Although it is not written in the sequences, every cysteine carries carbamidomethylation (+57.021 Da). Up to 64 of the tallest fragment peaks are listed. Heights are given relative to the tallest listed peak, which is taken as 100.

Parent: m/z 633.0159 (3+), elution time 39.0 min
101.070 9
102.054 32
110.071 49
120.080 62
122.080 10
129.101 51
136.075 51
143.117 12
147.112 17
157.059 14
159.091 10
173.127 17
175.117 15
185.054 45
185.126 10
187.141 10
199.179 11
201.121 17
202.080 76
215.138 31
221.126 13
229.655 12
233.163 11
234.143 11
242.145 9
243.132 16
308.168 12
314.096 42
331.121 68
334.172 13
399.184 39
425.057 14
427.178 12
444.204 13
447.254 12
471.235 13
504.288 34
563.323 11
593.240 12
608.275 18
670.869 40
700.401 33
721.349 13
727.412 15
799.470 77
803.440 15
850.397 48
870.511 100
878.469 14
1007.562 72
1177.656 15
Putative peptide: SNELIYGIHAVNAVLQR (confidence 0.99)
Modified residues: none | Cleavages seen: 10 of 16 | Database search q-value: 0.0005 | Protein: 23S rRNA (guanosine-2'-O-)-methyltransferase RlmB (rlmB, Q9KNY2) | Protein positions: 2-18 | Protein's organism: Vibrio cholerae
What each peak is:
immonium Q	101.07
immonium E	102.05
immonium H	110.07
immonium Y	136.08
y_1	175.12
b_2-NH3	185.05
b_2	202.08
internal EL-CO	215.14
internal LQ	242.15
internal EL	243.13
internal GIH	308.17
b_3-NH3	314.10
b_3	331.12
internal IYG	334.17
b_4-NH3	427.18
b_4	444.20
internal LIYG	447.25
y_9(2+)	504.29
y_12(2+)	670.87
y_6	700.40
y_13(2+)	727.41
y_7	799.47
y_8	870.51
y_9	1007.56
y_11	1177.66

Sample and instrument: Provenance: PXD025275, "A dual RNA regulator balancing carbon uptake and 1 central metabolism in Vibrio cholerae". Species sampled: Vibrio cholerae O1 biovar El Tor str. N16961. Recorded for this sample: material: cell lysate immunoprecipitate; genotype: wild type with SPA-tagged vcdP over-expression plasmid; treatment: anti-FLAG pull-down; medium: LB; time: mid-log phase. Proteolysis: trypsin. Instrument used: Q Exactive Plus. Fragmentation used: HCD.